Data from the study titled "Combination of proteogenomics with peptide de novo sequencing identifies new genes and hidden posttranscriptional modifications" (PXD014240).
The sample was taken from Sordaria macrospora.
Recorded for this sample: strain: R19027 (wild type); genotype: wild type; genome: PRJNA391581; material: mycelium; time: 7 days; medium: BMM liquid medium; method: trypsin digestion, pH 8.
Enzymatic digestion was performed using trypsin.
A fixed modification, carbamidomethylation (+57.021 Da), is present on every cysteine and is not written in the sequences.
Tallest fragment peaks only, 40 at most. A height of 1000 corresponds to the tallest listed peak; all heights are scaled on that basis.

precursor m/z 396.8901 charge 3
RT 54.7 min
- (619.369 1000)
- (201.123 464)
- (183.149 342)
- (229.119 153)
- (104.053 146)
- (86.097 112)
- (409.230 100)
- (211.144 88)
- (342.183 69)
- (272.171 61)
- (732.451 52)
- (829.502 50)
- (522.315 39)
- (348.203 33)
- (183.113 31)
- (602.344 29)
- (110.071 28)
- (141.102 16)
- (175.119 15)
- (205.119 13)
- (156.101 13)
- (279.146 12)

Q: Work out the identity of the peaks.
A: 175.119 (y1 +R) | 272.171 (y2 +P) | 409.230 (y3 +H) | 205.119 (y3^2) | 522.315 (y4 +I) | 619.369 (y5 +P) | 732.451 (y6 +I) | 829.502 (y7 +P) | 229.119 (b2 +DL) | 602.344 (y5-NH3) | 201.123 (a2) | 183.149 (internal-PI-CO) | 211.144 (internal-PI) | 342.183 (internal-LMP) | 348.203 (internal-PIH) | 86.097 (immonium L/I) | 104.053 (immonium M) | 110.071 (immonium H)

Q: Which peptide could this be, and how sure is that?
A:
#1 DLMPIPIHPR (prob. 99%)

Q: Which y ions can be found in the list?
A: y1, y2, y3, y4, y5, y6 and y7.

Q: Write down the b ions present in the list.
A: b2.

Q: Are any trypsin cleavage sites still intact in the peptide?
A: No.

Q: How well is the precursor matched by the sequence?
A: Error in ppm: 0.0 (calculated m/z 396.8901).